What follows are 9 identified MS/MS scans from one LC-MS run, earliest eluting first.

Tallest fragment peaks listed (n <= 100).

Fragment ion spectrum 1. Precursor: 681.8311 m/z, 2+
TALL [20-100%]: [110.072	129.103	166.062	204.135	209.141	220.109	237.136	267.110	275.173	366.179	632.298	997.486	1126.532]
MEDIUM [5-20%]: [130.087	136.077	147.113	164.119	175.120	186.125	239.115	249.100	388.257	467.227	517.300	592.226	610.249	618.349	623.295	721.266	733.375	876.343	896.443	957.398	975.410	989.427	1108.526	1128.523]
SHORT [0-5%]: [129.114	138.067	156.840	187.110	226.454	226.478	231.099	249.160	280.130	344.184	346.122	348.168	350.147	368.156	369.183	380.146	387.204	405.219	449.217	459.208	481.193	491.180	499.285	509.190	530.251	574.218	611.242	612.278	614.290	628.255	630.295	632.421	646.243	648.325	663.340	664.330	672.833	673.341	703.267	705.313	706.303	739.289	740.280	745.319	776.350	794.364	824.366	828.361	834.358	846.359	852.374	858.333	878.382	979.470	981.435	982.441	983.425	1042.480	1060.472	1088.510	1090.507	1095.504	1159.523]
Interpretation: VHETYDTELAGK
Estimated probability: 0.99
Alternatives: none
Modifications: none
Calculated mass: 1361.6463 Da
Matched intensity: 71%
Bonds covered: 11 of 11
Peak assignments: 110.072 [imm(H)]; 129.103 [y1-H2O]; 130.087 [y1-NH3]; 136.077 [imm(Y)]; 147.113 [y1]; 186.125 [y2-H2O]; 187.110 [y2-NH3]; 204.135 [y2]; 209.141 [a2]; 231.099 [int. ET]; 237.136 [b2]; 239.115 [int. HE-CO]; 249.100 [int. HE-H2O]; 267.110 [int. HE]; 275.173 [y3]; 344.184 [int. TEL]; 348.168 [b3-H2O]; 350.147 [int. HET-H2O]; 366.179 [b3]; 368.156 [int. HET]; 380.146 [int. TYD]; 388.257 [y4]; 449.217 [b4-H2O]; 459.208 [int. DTEL]; 467.227 [b4]; 481.193 [int. TYDT]; 499.285 [y5-H2O]; 509.190 [int. ETYD]; 517.300 [y5]; 612.278 [b5-H2O]; 618.349 [y6]; 623.295 [y11-H2O++]; 630.295 [b5]; 632.298 [y11++]; 672.833 [prec-H2O++]; 673.341 [prec-H2O++ 13C]; 733.375 [y7]; 745.319 [b6]; 828.361 [b7-H2O]; 846.359 [b7]; 896.443 [y8]; 957.398 [b8-H2O]; 975.410 [b8]; 979.470 [y9-H2O]; 997.486 [y9]; 1108.526 [y10-H2O]; 1126.532 [y10]; 1159.523 [b10]

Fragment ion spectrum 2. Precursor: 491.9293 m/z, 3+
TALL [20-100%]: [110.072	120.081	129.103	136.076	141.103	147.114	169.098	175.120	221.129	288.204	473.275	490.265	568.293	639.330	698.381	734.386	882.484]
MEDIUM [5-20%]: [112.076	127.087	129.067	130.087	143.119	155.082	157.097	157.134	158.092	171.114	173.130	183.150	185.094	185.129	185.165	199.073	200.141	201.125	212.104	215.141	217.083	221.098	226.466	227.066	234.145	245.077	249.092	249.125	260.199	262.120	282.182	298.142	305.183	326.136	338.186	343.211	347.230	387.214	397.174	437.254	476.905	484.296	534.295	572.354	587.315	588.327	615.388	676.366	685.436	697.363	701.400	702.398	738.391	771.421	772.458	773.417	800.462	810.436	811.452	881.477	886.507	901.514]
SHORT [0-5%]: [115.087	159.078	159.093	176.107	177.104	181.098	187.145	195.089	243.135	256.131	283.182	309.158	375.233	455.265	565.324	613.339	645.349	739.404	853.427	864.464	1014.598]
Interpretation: M[+15.9949]TPNITDITKPAR
Estimated probability: 0.90
Alternatives: none
Modifications: oxidation on M1
Calculated mass: 1472.7657 Da
Matched intensity: 9%
Bonds covered: 8 of 12
Peak assignments: 158.092 [y1-NH3]; 175.120 [y1]; 185.094 [b2-CH4SO]; 221.098 [a2]; 249.092 [b2]; 343.211 [y3]; 572.354 [y5]; 685.436 [y6]; 800.462 [y7]; 901.514 [y8]; 1014.598 [y9]
Probably mixed in: EDVAMVYR (2+, m/z 491.74): 245.077 [b2]; 338.186 [y2]; 437.254 [y3]; 568.293 [y4]; 639.330 [y5]; 853.427 [y7]

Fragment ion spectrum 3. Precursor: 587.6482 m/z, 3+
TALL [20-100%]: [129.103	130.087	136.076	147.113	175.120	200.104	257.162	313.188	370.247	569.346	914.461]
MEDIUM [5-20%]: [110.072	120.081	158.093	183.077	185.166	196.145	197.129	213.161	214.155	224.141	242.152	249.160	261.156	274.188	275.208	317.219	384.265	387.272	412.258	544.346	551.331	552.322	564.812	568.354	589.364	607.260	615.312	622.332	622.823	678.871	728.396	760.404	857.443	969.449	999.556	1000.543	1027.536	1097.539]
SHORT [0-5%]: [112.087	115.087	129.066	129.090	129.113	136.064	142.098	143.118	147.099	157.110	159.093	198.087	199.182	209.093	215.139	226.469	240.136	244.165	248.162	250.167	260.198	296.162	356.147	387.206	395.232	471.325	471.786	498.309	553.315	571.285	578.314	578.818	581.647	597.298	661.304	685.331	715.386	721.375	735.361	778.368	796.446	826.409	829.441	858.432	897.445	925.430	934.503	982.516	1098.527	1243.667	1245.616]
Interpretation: QLYIDGEWREPVKK
Estimated probability: 0.99
Alternatives: none
Modifications: none
Calculated mass: 1759.9257 Da
Matched intensity: 27%
Bonds covered: 8 of 13
Peak assignments: 112.087 [imm(R-NH3)]; 129.103 [y1-H2O]; 129.113 [imm(R)]; 130.087 [y1-NH3]; 136.076 [imm(Y)]; 147.113 [y1]; 159.093 [imm(W)]; 214.155 [a2]; 224.141 [b2-H2O]; 242.152 [b2]; 275.208 [y2]; 387.206 [b3-H2O]; 471.325 [y4]; 471.786 [y7++]; 564.812 [y9++]; 581.647 [prec-H2O+++]; 615.312 [b5-H2O]; 622.332 [y10++]; 678.871 [y11++]; 685.331 [b11-H2O++]; 735.361 [b12-NH3++]; 760.404 [y12++]; 1243.667 [y10]
Probably mixed in: RDELTLEGIK (2+, m/z 587.33): 260.198 [y2]; 317.219 [y3]; 728.396 [b6]; 857.443 [b7]; 914.461 [b8]

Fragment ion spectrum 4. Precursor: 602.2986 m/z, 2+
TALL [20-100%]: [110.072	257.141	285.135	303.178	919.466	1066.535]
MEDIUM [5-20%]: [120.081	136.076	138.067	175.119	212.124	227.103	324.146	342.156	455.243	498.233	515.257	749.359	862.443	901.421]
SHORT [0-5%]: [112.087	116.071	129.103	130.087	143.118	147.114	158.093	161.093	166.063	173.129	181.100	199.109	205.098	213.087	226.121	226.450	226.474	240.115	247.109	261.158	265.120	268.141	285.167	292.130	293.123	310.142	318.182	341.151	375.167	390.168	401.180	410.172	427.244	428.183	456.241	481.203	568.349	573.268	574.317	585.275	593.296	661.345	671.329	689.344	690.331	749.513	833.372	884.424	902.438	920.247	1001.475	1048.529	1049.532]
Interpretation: HFGLFSPDQR
Estimated probability: 0.99
Alternatives: none
Modifications: none
Calculated mass: 1202.5833 Da
Matched intensity: 82%
Bonds covered: 7 of 9
Peak assignments: 110.072 [imm(H)]; 112.087 [imm(R-NH3)]; 120.081 [imm(F)]; 158.093 [y1-NH3]; 175.119 [y1]; 205.098 [int. FG]; 213.087 [int. PD]; 257.141 [a2]; 285.135 [b2]; 285.167 [y2-H2O]; 303.178 [y2]; 318.182 [int. FGL]; 324.146 [b3-H2O]; 342.156 [b3]; 401.180 [y3-NH3]; 427.244 [a4]; 455.243 [b4]; 498.233 [y4-NH3]; 515.257 [y4]; 593.296 [prec-H2O++]; 661.345 [a6]; 671.329 [b6-H2O]; 689.344 [b6]; 749.359 [y6]; 862.443 [y7]; 901.421 [b8]; 902.438 [y8-NH3]; 919.466 [y8]; 1048.529 [y9-H2O]; 1049.532 [y9-H2O 13C]; 1066.535 [y9]

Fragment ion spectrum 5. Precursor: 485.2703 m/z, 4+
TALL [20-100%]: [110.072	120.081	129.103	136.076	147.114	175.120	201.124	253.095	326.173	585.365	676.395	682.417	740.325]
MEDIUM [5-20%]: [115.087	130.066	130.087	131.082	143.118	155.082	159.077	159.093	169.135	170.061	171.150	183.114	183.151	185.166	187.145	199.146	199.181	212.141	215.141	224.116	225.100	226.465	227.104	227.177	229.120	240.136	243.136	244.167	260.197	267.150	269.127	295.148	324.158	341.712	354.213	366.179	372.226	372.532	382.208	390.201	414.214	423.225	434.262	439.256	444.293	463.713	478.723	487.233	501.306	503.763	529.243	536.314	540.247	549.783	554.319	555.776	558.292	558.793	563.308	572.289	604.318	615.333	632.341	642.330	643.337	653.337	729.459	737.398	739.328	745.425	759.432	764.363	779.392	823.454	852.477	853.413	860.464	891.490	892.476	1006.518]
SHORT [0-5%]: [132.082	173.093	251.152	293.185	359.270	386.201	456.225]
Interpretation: DHIYLHLNHLPPEVLK
Estimated probability: 0.85
Alternatives: DHLYLHLNHLPPEVLK, probability 0.15
Modifications: none
Calculated mass: 1937.0523 Da
Matched intensity: 39%
Bonds covered: 13 of 15
Peak assignments (first sequence): 110.072 [imm(H)]; 129.103 [y1-H2O]; 130.087 [y1-NH3]; 136.076 [imm(Y)]; 147.114 [y1]; 225.100 [a2]; 253.095 [b2]; 260.197 [y2]; 293.185 [y5++]; 324.158 [int. PPE]; 326.173 [int. PEV]; 341.712 [y6++]; 359.270 [y3]; 366.179 [b3]; 390.201 [b6++]; 414.214 [int. HIY]; 423.225 [int. PPEV]; 439.256 [int. PEVL]; 503.763 [b8++]; 529.243 [b4]; 536.314 [int. PPEVL]; 572.289 [b9++]; 585.365 [y5]; 642.330 [b5]; 682.417 [y6]; 779.392 [b6]; 892.476 [b7]; 1006.518 [b8]

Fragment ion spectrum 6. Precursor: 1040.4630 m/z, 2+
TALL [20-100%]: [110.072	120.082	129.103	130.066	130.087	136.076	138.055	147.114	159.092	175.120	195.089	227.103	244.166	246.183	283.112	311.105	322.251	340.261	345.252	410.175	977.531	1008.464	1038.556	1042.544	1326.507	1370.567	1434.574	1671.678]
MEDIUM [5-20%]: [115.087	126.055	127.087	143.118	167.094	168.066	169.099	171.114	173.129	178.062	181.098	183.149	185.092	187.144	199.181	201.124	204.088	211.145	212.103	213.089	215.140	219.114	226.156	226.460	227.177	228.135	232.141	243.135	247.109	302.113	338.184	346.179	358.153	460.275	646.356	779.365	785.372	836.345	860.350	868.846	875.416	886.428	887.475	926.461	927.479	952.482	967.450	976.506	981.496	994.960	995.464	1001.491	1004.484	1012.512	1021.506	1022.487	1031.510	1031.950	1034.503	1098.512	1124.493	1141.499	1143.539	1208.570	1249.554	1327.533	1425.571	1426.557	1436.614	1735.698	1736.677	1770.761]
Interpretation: M[+15.9949]YVTMDRYENDWDVVK
Estimated probability: 0.99
Alternatives: none
Modifications: oxidation on M1
Calculated mass: 2078.9078 Da
Matched intensity: 39%
Bonds covered: 10 of 15
Peak assignments: 129.103 [y1-H2O]; 130.087 [y1-NH3]; 136.076 [imm(Y)]; 147.114 [y1]; 159.092 [imm(W)]; 246.183 [y2]; 247.109 [b2-CH4SO]; 283.112 [a2]; 311.105 [b2]; 345.252 [y3]; 346.179 [b3-CH4SO]; 410.175 [b3]; 460.275 [y4]; 646.356 [y5]; 785.372 [y12++]; 875.416 [y7]; 1004.484 [y8]; 1008.464 [prec-CH4SO++]; 1031.950 [prec-NH3++]; 1141.499 [b9-CH4SO]; 1370.567 [b11-CH4SO]; 1434.574 [b11]; 1671.678 [b13-CH4SO]; 1735.698 [b13]; 1770.761 [b14-CH4SO]

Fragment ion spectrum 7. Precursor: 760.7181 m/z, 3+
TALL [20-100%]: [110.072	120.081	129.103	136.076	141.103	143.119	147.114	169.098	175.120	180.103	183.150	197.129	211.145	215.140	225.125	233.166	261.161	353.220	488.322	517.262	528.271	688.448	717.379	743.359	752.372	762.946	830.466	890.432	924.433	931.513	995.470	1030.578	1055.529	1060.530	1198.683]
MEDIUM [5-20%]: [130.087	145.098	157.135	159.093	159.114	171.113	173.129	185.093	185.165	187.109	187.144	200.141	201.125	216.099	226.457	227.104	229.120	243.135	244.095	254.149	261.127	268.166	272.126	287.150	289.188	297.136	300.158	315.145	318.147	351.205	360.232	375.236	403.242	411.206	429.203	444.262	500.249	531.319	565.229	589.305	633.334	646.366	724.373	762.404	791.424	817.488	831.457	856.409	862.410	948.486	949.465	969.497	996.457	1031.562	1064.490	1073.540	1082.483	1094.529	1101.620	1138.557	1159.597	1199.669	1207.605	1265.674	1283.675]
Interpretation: IM[+15.9949]GITGYQDSPAVTLADLEAAK
Estimated probability: 0.99
Alternatives: none
Modifications: oxidation on M2
Calculated mass: 2279.1355 Da
Matched intensity: 31%
Bonds covered: 13 of 21
Peak assignments: 129.103 [y1-H2O]; 130.087 [y1-NH3]; 136.076 [imm(Y)]; 145.098 [y3++]; 147.114 [y1]; 197.129 [b2-CH4SO]; 200.141 [y2-H2O]; 201.125 [y2-NH3]; 254.149 [b3-CH4SO]; 261.127 [b2]; 268.166 [int. PAV]; 272.126 [int. EAA]; 289.188 [y3]; 300.158 [int. LAD]; 318.147 [b3]; 429.203 [int. ADLE]; 531.319 [y5]; 589.305 [b6]; 717.379 [y7]; 724.373 [a7]; 752.372 [b7]; 830.466 [y8]; 862.410 [b8-H2O]; 931.513 [y9]; 1030.578 [y10]; 1064.490 [b10-H2O]; 1082.483 [b10]; 1101.620 [y11]; 1198.683 [y12]

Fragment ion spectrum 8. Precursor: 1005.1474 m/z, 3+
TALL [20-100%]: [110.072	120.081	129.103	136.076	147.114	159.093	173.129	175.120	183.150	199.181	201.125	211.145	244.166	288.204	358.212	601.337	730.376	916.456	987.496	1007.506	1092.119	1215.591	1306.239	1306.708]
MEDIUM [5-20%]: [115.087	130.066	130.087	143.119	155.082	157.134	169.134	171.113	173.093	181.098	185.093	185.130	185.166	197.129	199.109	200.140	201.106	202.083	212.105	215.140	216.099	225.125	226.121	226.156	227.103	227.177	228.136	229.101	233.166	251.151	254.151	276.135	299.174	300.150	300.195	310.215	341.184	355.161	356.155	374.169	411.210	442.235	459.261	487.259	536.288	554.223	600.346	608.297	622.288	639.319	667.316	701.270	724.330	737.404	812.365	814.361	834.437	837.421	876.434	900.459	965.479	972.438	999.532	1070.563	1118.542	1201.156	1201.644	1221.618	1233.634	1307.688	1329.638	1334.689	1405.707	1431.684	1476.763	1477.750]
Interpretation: AGFYDIGIGAGLESMTTNPMAWEGSVNPK
Estimated probability: 0.90
Alternatives: none
Modifications: none
Calculated mass: 3012.3997 Da
Matched intensity: 44%
Bonds covered: 16 of 28
Peak assignments: 120.081 [imm(F)]; 129.103 [y1-H2O]; 130.087 [y1-NH3]; 136.076 [imm(Y)]; 147.114 [y1]; 159.093 [imm(W)]; 226.156 [y2-H2O]; 228.136 [int. GIG]; 244.166 [y2]; 276.135 [b3]; 299.174 [int. GIGA]; 341.184 [y3-NH3]; 358.212 [y3]; 554.223 [b5]; 601.337 [y6]; 608.297 [y11++]; 639.319 [a6]; 667.316 [b6]; 724.330 [b7]; 730.376 [y7]; 837.421 [b8]; 876.434 [b9-H2O]; 916.456 [y8]; 965.479 [b10]; 987.496 [y9]; 1118.542 [y10]; 1215.591 [y11]; 1221.618 [y24-H2O++]; 1329.638 [y12]

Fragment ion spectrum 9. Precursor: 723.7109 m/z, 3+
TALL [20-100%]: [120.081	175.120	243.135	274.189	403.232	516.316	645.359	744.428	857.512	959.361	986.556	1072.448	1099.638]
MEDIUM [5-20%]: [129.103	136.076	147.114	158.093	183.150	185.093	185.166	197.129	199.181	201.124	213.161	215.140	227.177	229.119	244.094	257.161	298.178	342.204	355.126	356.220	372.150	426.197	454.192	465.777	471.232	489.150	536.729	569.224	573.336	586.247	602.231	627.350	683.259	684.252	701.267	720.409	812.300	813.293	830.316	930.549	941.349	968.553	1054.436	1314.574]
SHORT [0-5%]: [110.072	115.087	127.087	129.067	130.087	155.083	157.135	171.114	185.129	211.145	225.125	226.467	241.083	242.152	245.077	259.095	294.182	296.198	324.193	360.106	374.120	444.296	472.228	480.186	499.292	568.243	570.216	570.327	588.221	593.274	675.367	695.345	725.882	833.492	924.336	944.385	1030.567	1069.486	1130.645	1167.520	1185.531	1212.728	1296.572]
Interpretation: AGLSPENLGDDLGPLFEAVVR
Estimated probability: 0.90
Alternatives: none
Modifications: none
Calculated mass: 2168.1113 Da
Matched intensity: 14%
Bonds covered: 10 of 20
Peak assignments: 120.081 [imm(F)]; 129.067 [b2]; 158.093 [y1-NH3]; 175.120 [y1]; 242.152 [b3]; 257.161 [y2-NH3]; 274.189 [y2]; 444.296 [y4]; 465.777 [y8++]; 573.336 [y5]; 720.409 [y6]; 833.492 [y7]; 930.549 [y8]; 1069.486 [b11]
Probably mixed in: QDQVDDEELLELVELEVR (3+, m/z 724.36): 244.094 [b2]; 403.232 [y3]; 516.316 [y4]; 586.247 [b5]; 645.359 [y5]; 744.428 [y6]; 830.316 [b7]; 857.512 [y7]; 959.361 [b8]; 986.556 [y8]; 1072.448 [b9]; 1099.638 [y9]; 1185.531 [b10]; 1212.728 [y10]; 1314.574 [b11]

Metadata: The protease here was trypsin. The method of fragmentation was HCD.